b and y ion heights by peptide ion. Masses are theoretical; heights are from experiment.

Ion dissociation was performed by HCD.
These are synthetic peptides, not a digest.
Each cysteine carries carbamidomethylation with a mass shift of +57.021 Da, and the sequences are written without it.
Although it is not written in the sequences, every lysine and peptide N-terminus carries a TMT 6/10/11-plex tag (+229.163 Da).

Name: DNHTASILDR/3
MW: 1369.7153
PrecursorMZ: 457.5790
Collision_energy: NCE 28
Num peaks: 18
175.119 47 y1
290.146 16 y2
298.653 81 b3 2+
345.197 29 b1
349.177 66 b4 2+
384.696 17 b5 2+
403.230 27 y3
428.212 16 b6 2+
456.749 4 y8 2+
459.240 60 b2
513.770 6 y9 2+
516.314 21 y4
541.296 2 b8 2+
596.299 30 b3
598.809 8 b9 2+
603.346 96 y5
674.383 100 y6
775.431 35 y7

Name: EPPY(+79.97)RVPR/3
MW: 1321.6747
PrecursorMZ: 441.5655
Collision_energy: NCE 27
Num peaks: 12
175.119 7 y1
264.174 3 y4 2+
272.172 17 y2
359.213 45 b1
371.240 5 y3
434.215 5 y6 2+
456.266 8 b2
476.728 14 b5 2+
482.742 100 y7 2+
526.262 21 b6 2+
574.789 6 b7 2+
867.424 2 y6

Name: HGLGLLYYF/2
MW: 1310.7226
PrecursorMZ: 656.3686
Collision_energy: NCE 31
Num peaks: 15
166.086 9 y1
297.682 9 b4 2+
329.150 26 y2
354.224 48 b5 2+
367.229 5 b1
410.766 43 b6 2+
424.251 2 b2
492.213 2 y3
492.297 6 b7 2+
537.335 8 b3
594.356 23 b4
707.440 76 b5
820.524 100 b6
983.588 55 b7
1146.651 3 b8

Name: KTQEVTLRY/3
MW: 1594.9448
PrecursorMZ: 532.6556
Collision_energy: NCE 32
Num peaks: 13
182.081 15 y1
294.218 15 b1 2+
344.742 15 b2 2+
408.771 15 b3 2+
473.292 77 b4 2+
522.826 62 b5 2+
552.314 15 y4
573.350 100 b6 2+
629.892 46 b7 2+
651.382 23 y5
780.425 23 y6
908.484 8 y7
1009.531 23 y8

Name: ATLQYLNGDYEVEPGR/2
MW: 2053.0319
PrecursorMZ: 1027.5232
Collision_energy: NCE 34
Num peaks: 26
175.119 13 y1
301.207 33 b1
329.193 100 y3
402.255 37 b2
458.236 13 y4
515.339 32 b3
557.304 24 y5
643.398 59 b4
686.347 4 y6
806.461 35 b5
849.410 75 y7
919.545 23 b6
964.437 4 y8
1021.458 11 y9
1033.588 11 b7
1090.609 4 b8
1135.501 19 y10
1205.636 35 b9
1248.585 21 y11
1368.700 6 b10
1411.649 17 y12
1497.742 9 b11
1539.707 9 y13
1652.792 5 y14
1725.853 6 b13
1753.839 5 y15

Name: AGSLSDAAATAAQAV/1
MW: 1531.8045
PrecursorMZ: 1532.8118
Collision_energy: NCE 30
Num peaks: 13
301.207 9 b1
445.261 13 b3
558.345 18 b4
645.377 13 b5
760.404 100 b6
831.441 46 b7
902.478 73 b8
973.515 58 b9
1074.563 47 b10
1145.600 38 b11
1216.637 43 b12
1344.696 43 b13
1415.733 16 b14

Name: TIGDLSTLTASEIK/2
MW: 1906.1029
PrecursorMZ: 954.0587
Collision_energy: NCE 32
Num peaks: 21
331.218 42 b1
376.276 75 y1
444.302 33 b2
489.360 42 y2
501.323 17 b3
616.350 100 b4
618.402 17 y3
705.434 25 y4
729.434 25 b5
776.472 17 y5
816.466 17 b6
877.519 33 y6
917.514 17 b7
990.603 8 y7
1030.598 17 b8
1091.651 8 y8
1131.646 8 b9
1178.683 17 y9
1291.767 25 y10
1418.758 8 b12
1463.815 8 y12